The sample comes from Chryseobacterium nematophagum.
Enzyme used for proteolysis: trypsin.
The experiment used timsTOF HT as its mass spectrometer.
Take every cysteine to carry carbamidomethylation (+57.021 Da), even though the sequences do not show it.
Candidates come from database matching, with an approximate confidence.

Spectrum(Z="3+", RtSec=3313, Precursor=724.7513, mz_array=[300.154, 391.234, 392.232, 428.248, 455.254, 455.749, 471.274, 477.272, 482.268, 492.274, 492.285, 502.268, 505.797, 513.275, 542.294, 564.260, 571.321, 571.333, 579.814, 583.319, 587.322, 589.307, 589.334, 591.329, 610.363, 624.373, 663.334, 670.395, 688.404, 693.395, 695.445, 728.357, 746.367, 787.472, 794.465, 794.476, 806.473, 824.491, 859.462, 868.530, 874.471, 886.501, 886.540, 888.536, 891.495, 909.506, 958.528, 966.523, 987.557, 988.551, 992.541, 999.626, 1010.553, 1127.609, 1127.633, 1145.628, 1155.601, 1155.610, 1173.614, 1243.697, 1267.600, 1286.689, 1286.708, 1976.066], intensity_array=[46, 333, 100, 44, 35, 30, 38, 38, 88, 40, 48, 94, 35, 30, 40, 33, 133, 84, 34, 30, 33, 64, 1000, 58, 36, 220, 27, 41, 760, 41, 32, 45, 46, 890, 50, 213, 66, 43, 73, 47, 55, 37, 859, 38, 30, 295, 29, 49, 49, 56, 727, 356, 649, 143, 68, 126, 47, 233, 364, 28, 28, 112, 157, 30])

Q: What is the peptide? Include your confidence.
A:
* ADIKPVVADTYLVVVPTPFK | secure, 99%

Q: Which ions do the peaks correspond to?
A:
300.154 → b(3)
391.234 → y(3)
428.248 → b(4)
455.254 → b(9)^2+
477.272 → internal TYLV
492.285 → y(4)
571.321 → y(5)-18
589.334 → y(5)
624.373 → b(6)
670.395 → y(6)-18
688.404 → y(6)
693.395 → b(13)^2+
787.472 → y(7)
794.476 → b(8)
868.530 → y(8)-18
886.540 → y(8)
891.495 → b(17)^2+
909.506 → b(9)
992.541 → b(10)-18
999.626 → y(9)
1010.553 → b(10)
1145.628 → a(11)
1155.601 → b(11)-18
1173.614 → b(11)
1286.708 → b(12)

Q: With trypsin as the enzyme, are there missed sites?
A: Zero missed sites.

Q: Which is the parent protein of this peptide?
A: UDP-N-acetyl-D-mannosamine dehydrogenase (D1631_06885, A0A3M7TGB3), residues 68 to 87 (other genes whose proteins hold it: 1).